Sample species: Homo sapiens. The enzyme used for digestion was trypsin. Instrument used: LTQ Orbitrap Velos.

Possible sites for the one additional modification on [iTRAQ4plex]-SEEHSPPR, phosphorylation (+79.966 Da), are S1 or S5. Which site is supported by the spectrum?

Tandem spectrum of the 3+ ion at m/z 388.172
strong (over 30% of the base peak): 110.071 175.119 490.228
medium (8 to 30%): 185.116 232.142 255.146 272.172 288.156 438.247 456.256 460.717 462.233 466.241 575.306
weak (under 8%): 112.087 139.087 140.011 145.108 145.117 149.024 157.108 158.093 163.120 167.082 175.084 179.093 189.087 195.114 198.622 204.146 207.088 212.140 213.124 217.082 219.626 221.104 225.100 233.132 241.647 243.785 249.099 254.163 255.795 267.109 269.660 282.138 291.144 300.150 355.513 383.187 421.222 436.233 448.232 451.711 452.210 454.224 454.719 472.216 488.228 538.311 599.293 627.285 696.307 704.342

b1 at 232.142, b3 at 490.228 and b4 at 627.285 will fit S5 but will not fit S1. The position is S5, as in [iTRAQ4plex]-SEEHS[Phospho]PPR.

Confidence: confident
Fragment annotation: 175.119 -> y1; 272.172 -> y2; 185.116 -> y3^2; 225.100 -> y5^3; 232.142 -> b1; 490.228 -> b3; 627.285 -> b4; 157.108 -> y1-H2O; 158.093 -> y1-NH3; 254.163 -> y2-H2O; 255.146 -> y2-NH3; 438.247 -> y4-H3PO4; 219.626 -> y4-H3PO4^2; 575.306 -> y5-H3PO4; 288.156 -> y5-H3PO4^2; 704.342 -> y6-H3PO4; 472.216 -> b3-H2O; 696.307 -> b5-H3PO4; 204.146 -> a1; 462.233 -> a3; 599.293 -> a4; 355.513 -> parent-H3PO4^3; 195.114 -> internal PP; 249.099 -> internal EH-H2O; 267.109 -> internal EH; 110.071 -> H immonium; 112.087 -> R-NH3 immonium; 145.108 -> intact tag